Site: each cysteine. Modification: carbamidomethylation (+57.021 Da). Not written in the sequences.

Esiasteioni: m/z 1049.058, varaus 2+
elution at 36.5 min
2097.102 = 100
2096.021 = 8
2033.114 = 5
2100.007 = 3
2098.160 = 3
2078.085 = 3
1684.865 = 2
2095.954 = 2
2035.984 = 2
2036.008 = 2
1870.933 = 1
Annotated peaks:
- 1684.865: y(15)
- 1870.933: y(17)
- 2097.102: p
Best hit: IIADEKTDEVLGM[Oxidation]HIIGAR
Confidence: low
Neutral mass: 2096.101 Da

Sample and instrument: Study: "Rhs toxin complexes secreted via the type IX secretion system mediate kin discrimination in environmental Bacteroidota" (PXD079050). The sample analysed here came from Chryseobacterium nematophagum. Recorded for this sample: material: culture supernatant (secreted proteins); time: overnight culture; extract: TCA precipitation. enzyme=trypsin. Spectra from timsTOF HT.